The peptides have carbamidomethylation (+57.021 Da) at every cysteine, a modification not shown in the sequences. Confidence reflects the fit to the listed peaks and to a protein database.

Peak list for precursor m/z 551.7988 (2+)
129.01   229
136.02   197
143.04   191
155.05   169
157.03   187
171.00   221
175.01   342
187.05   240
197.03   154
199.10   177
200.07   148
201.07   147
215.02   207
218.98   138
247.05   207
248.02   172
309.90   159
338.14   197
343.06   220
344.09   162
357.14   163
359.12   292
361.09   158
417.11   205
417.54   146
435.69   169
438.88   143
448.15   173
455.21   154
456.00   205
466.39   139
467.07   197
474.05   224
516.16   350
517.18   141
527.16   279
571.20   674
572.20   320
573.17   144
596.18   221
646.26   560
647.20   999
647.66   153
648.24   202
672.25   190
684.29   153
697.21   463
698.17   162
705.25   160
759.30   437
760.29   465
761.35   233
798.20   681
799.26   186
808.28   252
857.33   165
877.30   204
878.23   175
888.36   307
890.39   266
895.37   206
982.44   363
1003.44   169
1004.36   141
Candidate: VDQLMVIER, probability 0.99
Modified residues: none | Molecular formula: C47H83N13O15S | Intensity explained: 27% | Source protein: Anthranilate synthase component 1 (trpE, Q10Y36) | Precursor neutral mass: 1101.583 Da
Assignments:
129.01   229 unassigned
136.02   197 unassigned
143.04   191 unassigned
155.05   169 unassigned
157.03   187 y1-H2O
171.00   221 unassigned
175.01   342 y1
187.05   240 a2
197.03   154 b2-H2O
199.10   177 unassigned
200.07   148 unassigned
201.07   147 unassigned
215.02   207 b2
218.98   138 unassigned
247.05   207 unassigned
248.02   172 unassigned
309.90   159 unassigned
338.14   197 unassigned
343.06   220 b3
344.09   162 unassigned
357.14   163 unassigned
359.12   292 unassigned
361.09   158 unassigned
417.11   205 y3
417.54   146 unassigned
435.69   169 unassigned
438.88   143 unassigned
448.15   173 unassigned
455.21   154 unassigned
456.00   205 unassigned
466.39   139 unassigned
467.07   197 unassigned
474.05   224 unassigned
516.16   350 y4
517.18   141 y4+i
527.16   279 unassigned
571.20   674 unassigned
572.20   320 unassigned
573.17   144 unassigned
596.18   221 unassigned
646.26   560 unassigned
647.20   999 y5
647.66   153 unassigned
648.24   202 unassigned
672.25   190 unassigned
684.29   153 unassigned
697.21   463 unassigned
698.17   162 unassigned
705.25   160 unassigned
759.30   437 unassigned
760.29   465 y6
761.35   233 y6+i
798.20   681 unassigned
799.26   186 unassigned
808.28   252 unassigned
857.33   165 unassigned
877.30   204 unassigned
878.23   175 unassigned
888.36   307 y7
890.39   266 unassigned
895.37   206 unassigned
982.44   363 unassigned
1003.44   169 y8
1004.36   141 unassigned

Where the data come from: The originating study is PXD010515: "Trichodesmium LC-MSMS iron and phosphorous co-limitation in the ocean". Taxonomy: Trichodesmium erythraeum IMS101. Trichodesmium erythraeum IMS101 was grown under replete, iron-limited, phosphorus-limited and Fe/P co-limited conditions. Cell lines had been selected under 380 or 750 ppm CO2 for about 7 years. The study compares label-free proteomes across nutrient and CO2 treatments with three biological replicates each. Sample details: strain: IMS101. Enzyme used for proteolysis: trypsin. Tandem mass spectra were obtained on Orbitrap Fusion. Fragment masses are of low resolution, good to about 0.5 m/z.